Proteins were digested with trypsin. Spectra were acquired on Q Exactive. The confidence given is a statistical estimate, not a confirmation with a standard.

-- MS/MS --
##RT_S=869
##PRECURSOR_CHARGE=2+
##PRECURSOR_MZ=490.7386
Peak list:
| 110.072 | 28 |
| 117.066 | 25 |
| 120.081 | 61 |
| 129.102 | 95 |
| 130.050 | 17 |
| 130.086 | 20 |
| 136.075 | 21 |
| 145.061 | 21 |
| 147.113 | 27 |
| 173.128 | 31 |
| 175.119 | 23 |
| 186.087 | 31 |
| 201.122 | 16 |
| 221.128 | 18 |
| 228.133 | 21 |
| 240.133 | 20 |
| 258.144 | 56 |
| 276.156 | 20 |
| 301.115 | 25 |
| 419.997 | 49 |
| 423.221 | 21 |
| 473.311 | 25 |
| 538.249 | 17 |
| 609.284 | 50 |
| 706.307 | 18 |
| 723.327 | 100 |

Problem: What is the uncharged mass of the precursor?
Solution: First m/z − 1.00728, then × 2: 979.463 Da.

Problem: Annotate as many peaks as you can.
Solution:
a2: 117.066
imm. F: 120.081
y1-H2O: 129.102
y1-NH3: 130.086
b2: 145.061
y1: 147.113
SL-CO internal: 173.128
NA internal: 186.087
SL internal: 201.122
LN internal: 228.133
b3-H2O: 240.133
b3: 258.144
y2: 276.156
NAD internal: 301.115
y3: 423.221
y4: 538.249
y5: 609.284
y6-NH3: 706.307
y6: 723.327

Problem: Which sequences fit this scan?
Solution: GSLNADFEK [secure, 99%]

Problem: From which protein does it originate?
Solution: Peptidyl-prolyl cis-trans isomerase pin4 (pin4, Q4WJM6, Aspergillus fumigatus), residues 88 to 96.

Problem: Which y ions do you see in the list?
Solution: y1, y2, y3, y4, y5 and y6.

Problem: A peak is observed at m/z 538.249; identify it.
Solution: m/z 538.249 is identified as y4, representing the last 4 residues (DFEK), charge 1+.

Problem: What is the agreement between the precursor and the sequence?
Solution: We calculate m/z 490.7378, so the error is +1.6 ppm.